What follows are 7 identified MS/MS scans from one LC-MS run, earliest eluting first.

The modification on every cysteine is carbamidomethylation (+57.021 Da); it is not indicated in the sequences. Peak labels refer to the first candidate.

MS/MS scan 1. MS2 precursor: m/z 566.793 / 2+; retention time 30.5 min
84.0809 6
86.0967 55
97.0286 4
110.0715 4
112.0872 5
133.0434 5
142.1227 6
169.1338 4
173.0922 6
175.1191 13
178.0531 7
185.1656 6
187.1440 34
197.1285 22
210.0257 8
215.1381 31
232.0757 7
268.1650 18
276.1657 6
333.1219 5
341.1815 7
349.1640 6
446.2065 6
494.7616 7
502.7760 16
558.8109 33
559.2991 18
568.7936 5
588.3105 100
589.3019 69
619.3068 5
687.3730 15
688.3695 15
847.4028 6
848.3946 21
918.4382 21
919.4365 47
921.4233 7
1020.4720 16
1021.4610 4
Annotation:
175.1191: y1 +R
276.1657: y2 +T
588.3105: y5 +PSQ
687.3730: y6 +V
847.4028: y7 +C
918.4382: y8 +A
215.1381: b2 +IT
446.2065: b4 +AC
197.1285: b2-H2O
268.1650: b3-H2O
187.1440: a2
173.0922: int. TA
232.0757: int. AC
333.1219: int. TAC
86.0967: imm(L/I)
112.0872: imm(R-NH3)
133.0434: imm(C(cam))
Top hit: ITACVPSQTR, confident

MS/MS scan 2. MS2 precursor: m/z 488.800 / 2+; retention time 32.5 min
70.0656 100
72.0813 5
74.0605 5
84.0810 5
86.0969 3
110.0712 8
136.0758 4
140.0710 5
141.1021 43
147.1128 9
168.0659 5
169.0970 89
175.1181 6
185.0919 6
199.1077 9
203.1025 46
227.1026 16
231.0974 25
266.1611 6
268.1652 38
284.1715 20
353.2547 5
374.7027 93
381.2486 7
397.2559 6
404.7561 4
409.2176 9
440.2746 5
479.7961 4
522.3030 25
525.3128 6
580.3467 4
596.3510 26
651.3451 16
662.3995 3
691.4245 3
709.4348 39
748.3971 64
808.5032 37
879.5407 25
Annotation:
147.1128: y1 +K
284.1715: y2 +H
397.2559: y3 +L
525.3128: y4 +Q
596.3510: y5 +A
709.4348: y6 +L
808.5032: y7 +V
404.7561: y7++
879.5407: y8 +A
440.2746: y8++
169.0970: b2 +PA
268.1652: b3 +V
381.2486: b4 +L
580.3467: b6 +AQ
266.1611: y2-H2O
141.1021: a2
353.2547: a4
479.7961: p-H2O++
70.0656: imm(P)
72.0813: imm(V)
84.0810: imm(K-NH3)
86.0969: imm(L/I)
110.0712: imm(H)
Top hit: PAVLAQLHK, probable
Looks chimeric with: TEPEIAYR, charge 2, m/z 489.75; its peaks: y1 175.1181, b2 231.0974, y3 409.2176, y4 522.3030, y5 651.3451, y6 748.3971

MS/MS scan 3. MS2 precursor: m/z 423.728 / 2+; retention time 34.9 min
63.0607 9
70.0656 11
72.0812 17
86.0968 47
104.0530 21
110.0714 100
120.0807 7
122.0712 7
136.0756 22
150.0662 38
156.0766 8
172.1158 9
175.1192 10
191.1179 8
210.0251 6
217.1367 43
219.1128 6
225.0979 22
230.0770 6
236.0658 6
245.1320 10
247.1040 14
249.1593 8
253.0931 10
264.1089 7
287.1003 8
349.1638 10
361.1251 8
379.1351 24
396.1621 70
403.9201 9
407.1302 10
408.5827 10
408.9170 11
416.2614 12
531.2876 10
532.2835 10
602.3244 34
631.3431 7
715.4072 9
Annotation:
175.1192: y1 +R
416.2614: y4 +AGL
531.2876: y5 +D
602.3244: y6 +A
715.4072: y7 +L
245.1320: b2 +ML
217.1367: a2
86.0968: imm(L/I)
104.0530: imm(M)
Top hit: MLADAGLR, confident

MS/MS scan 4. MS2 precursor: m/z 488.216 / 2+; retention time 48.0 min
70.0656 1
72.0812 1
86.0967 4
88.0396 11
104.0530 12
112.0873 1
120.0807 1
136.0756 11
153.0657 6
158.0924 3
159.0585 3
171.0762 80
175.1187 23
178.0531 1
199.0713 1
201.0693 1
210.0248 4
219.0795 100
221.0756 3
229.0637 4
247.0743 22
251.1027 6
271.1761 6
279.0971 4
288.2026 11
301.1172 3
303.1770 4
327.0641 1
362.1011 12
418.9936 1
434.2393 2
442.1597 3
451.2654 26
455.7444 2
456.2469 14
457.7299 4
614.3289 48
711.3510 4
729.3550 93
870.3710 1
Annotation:
175.1187: y1 +R
288.2026: y2 +L
451.2654: y3 +Y
614.3289: y4 +Y
729.3550: y5 +D
247.0743: b2 +DM
362.1011: b3 +D
158.0924: y1-NH3
271.1761: y2-NH3
434.2393: y3-NH3
711.3510: y5-H2O
229.0637: b2-H2O
88.0396: a1
219.0795: a2
251.1027: int. DY-CO
279.0971: int. DY
442.1597: int. DYY
86.0967: imm(L/I)
104.0530: imm(M)
112.0873: imm(R-NH3)
136.0756: imm(Y)
Top hit: DMDYYLR, confident

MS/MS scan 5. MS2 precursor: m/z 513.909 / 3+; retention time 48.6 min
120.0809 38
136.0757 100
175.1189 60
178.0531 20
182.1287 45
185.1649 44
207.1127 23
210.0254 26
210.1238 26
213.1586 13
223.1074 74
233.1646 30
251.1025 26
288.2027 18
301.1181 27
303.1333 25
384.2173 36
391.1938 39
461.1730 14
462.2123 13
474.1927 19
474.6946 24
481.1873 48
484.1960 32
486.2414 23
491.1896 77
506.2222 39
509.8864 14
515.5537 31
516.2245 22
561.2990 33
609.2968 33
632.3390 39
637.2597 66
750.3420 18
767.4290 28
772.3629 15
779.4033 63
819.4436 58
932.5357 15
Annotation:
175.1189: y1 +R
391.1938: y3 +SE
506.2222: y4 +D
637.2597: y5 +M
750.3420: y6 +I
210.1238: b2-H2O
609.2968: b6-H2O
772.3629: b7-H2O
136.0757: imm(Y)
Top hit: QVLGNDYIMDSER, probable

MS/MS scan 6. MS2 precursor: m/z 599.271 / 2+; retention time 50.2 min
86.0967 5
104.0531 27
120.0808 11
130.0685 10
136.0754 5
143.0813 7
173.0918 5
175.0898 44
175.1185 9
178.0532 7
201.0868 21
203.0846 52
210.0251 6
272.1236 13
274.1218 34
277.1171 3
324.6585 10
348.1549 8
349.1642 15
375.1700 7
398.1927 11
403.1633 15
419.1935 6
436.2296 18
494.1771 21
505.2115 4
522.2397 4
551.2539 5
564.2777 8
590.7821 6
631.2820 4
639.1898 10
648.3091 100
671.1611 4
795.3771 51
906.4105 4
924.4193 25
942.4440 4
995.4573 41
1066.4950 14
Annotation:
175.1185: y1 +R
436.2296: y3 +NF
551.2539: y4 +D
648.3091: y5 +P
324.6585: y5++
795.3771: y6 +F
398.1927: y6++
924.4193: y7 +E
995.4573: y8 +A
1066.4950: y9 +A
203.0846: b2 +MA
274.1218: b3 +A
403.1633: b4 +E
631.2820: y5-NH3
906.4105: y7-H2O
175.0898: a2
375.1700: a4
143.0813: int. AA
173.0918: int. AE-CO
201.0868: int. AE
272.1236: int. AAE
277.1171: int. EF
348.1549: int. AEF
419.1935: int. AAEF
104.0531: imm(M)
120.0808: imm(F)
Top hit: MAAEFPDNFR, confident

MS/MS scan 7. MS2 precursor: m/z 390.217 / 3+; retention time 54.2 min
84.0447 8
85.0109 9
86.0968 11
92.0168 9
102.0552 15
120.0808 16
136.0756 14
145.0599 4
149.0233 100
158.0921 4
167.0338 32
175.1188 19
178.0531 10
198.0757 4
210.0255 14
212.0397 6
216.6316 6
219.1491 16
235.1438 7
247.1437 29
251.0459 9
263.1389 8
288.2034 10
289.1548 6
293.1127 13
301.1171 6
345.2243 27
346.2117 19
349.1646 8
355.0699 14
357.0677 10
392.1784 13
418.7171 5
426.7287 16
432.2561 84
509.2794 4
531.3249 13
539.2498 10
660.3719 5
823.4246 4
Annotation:
175.1188: y1 +R
288.2034: y2 +L
345.2243: y3 +G
432.2561: y4 +S
216.6316: y4++
531.3249: y5 +V
660.3719: y6 +E
823.4246: y7 +Y
247.1437: b2 +VF
346.2117: b3 +V
509.2794: b4 +Y
158.0921: y1-NH3
219.1491: a2
145.0599: int. SG
235.1438: int. VY-CO
263.1389: int. VY
293.1127: int. YE
392.1784: int. VYE
539.2498: int. FVYE
84.0447: imm(E-H2O)
86.0968: imm(L/I)
102.0552: imm(E)
120.0808: imm(F)
136.0756: imm(Y)
Top hit: VFVYEVSGLR, confident

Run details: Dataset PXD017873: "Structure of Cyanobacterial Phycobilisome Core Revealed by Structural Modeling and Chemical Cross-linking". Source species: Synechocystis sp. PCC 6803 substr. GT-S. Sample conditions: treatment: BS3 chemical cross-linking. The sample was digested using trypsin. For these measurements the instrument was Q Exactive HF.